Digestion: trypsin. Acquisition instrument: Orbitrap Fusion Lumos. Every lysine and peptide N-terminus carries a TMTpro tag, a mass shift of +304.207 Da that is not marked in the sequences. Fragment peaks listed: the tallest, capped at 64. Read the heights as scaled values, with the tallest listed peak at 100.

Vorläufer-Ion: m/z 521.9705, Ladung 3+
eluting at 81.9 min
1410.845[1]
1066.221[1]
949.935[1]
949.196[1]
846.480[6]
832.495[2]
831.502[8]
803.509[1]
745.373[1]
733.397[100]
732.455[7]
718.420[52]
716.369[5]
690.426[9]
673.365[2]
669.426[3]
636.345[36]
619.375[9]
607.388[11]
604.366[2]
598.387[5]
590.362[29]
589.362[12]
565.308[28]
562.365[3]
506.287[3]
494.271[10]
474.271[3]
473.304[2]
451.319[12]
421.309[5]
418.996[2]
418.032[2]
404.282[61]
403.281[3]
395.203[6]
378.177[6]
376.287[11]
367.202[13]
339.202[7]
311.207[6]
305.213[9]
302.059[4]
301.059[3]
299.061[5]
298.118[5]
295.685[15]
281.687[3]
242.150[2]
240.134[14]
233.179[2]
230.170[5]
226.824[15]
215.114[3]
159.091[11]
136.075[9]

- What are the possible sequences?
    VWQLPAAVYGR: almost certain

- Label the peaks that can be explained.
  m/z 395.203: y3
m/z 494.271: y4
m/z 565.308: y5
m/z 636.345: y6
m/z 733.397: y7
m/z 367.202: y7++
m/z 846.480: y8
m/z 404.282: b1
m/z 590.362: b2
m/z 718.420: b3
m/z 831.502: b4
m/z 215.114: y2-NH3
m/z 378.177: y3-NH3
m/z 716.369: y7-NH3
m/z 376.287: a1
m/z 562.365: a2
m/z 690.426: a3
m/z 803.509: a4
m/z 240.134: PAA internal
m/z 242.150: QL internal
m/z 339.202: QLP internal
m/z 136.075: immonium Y
m/z 159.091: immonium W
m/z 305.213: tag ion

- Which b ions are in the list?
  b1, b2, b3 and b4.